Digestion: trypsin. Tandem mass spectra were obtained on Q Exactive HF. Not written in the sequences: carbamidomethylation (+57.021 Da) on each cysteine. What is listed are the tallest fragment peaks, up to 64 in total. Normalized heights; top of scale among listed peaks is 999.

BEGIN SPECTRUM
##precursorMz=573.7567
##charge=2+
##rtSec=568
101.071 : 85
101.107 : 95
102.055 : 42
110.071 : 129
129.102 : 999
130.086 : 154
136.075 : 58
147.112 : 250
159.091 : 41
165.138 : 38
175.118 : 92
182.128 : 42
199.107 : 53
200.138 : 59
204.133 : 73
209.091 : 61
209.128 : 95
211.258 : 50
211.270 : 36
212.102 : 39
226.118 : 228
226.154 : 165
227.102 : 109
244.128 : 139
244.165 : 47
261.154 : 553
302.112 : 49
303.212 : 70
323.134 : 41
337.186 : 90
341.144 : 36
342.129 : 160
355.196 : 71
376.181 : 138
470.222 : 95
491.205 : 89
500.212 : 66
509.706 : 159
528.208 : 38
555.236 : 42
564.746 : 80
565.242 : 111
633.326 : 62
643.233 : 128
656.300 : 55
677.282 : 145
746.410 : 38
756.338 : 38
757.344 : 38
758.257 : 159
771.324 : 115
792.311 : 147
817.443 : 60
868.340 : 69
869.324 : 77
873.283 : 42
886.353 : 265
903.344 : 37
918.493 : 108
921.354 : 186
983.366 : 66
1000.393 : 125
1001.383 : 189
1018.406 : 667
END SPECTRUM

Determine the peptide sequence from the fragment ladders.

The precursor sits at m/z 573.7567 with charge 2+, so the neutral mass is 1145.499 Da.

Reading the y ions from the C-terminus, with water plus a proton (19.018) as the start:
y1 147.112: +128.094 = K
y2 261.154: +114.042 = N
y3 376.181: +115.027 = D
y4 491.205: +115.024 = D
y5 677.282: +186.077 = W
y6 792.311: +115.029 = D
y7 921.354: +129.043 = E
y8 1018.406: +97.052 = P
How far from the last y ion to MH+? 128.10 = K

b ions, from the N-terminus, starting at a proton (1.007):
b2 226.154: +225.147 = maybe K + P; order not shown
b3 355.196: +129.042 = E
b4 470.222: +115.026 = D
b5 656.300: +186.078 = W
b6 771.324: +115.024 = D
b7 886.353: +115.029 = D
b8 1000.393: +114.040 = N
Final b -> MH+ less water: 128.10 = K

The match is the peptide KPEDWDDNK. Its calculated mass is 1145.499 Da.

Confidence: confident
Peaks accounted for: 129.102 -> y1-H2O+, 1018.406 -> y8+, 261.154 -> y2+, 886.353 -> b7+, 147.112 -> y1+, 1001.383 -> y8-NH3+, 921.354 -> y7+, 226.154 -> b2+, 342.129 -> internal PED, 509.706 -> y8++, 758.257 -> internal PEDWDD, 130.086 -> y1-NH3+, 792.311 -> y6+, 677.282 -> y5+, 244.128 -> y2-NH3+, 376.181 -> y3+, 643.233 -> internal PEDWD, 1000.393 -> b8+, 771.324 -> b6+, 565.242 -> prec-NH3++, 227.102 -> b4-NH3++, 101.107 -> a1+, 209.128 -> b2-NH3+, 470.222 -> b4+, 337.186 -> b3-H2O+, 491.205 -> y4+, 564.746 -> prec-H2O++, 869.324 -> b7-NH3+, 355.196 -> b3+, 868.340 -> b7-H2O+, 983.366 -> b8-NH3+, 656.300 -> b5+, 302.112 -> internal DW, 102.055 -> imm(E), 159.091 -> imm(W), 528.208 -> internal PEDW, 903.344 -> y7-H2O+